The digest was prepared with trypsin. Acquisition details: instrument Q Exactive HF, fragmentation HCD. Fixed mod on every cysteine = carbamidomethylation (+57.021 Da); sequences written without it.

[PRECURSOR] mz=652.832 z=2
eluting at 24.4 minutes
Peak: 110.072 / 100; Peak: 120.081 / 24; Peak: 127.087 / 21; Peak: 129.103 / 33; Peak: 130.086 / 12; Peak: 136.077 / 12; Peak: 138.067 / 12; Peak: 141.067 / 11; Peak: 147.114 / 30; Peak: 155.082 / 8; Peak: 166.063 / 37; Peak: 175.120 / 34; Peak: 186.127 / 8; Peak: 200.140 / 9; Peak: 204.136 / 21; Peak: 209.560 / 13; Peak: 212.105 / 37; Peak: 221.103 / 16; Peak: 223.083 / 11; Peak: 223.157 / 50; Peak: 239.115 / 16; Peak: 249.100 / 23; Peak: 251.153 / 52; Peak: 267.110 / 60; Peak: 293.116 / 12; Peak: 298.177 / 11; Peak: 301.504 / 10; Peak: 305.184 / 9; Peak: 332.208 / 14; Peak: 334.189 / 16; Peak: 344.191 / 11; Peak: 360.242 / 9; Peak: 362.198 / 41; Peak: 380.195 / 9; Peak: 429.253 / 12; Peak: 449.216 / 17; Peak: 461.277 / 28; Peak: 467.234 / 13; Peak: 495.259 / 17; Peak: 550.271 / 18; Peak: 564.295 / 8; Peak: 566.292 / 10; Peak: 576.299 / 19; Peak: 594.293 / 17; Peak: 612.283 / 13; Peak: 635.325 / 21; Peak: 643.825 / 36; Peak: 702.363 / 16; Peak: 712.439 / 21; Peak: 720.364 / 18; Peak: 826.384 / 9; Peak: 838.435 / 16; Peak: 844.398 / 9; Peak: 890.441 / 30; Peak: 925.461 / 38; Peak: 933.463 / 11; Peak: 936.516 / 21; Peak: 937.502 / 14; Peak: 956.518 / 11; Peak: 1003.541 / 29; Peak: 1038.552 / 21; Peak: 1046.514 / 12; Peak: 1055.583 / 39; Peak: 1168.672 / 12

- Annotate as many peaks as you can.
  m/z 147.114: y1 +K
m/z 204.136: y2 +G
m/z 305.184: y3 +T
m/z 461.277: y5 +VG
m/z 576.299: y6 +D
m/z 838.435: y8 +YV
m/z 925.461: y9 +S
m/z 1038.552: y10 +L
m/z 166.063: b1 +[+27.9949]-H
m/z 267.110: b2 +T
m/z 380.195: b3 +L
m/z 467.234: b4 +S
m/z 844.398: b7 +YVD
m/z 129.103: y1-18
m/z 130.086: y1-17
m/z 186.127: y2-18
m/z 344.191: y4-18
m/z 249.100: b2-18
m/z 449.216: b4-18
m/z 612.283: b5-18
m/z 826.384: b7-18
m/z 138.067: a1
m/z 239.115: a2
m/z 643.825: parent-18^2+
m/z 110.072: imm(H)
m/z 136.077: imm(Y)

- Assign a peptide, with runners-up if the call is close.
  [+27.9949]-HTLSYVDVGTGK
Probability: 85%

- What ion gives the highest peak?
  mz=110.072; ion=imm(H); description=the immonium ion of histidine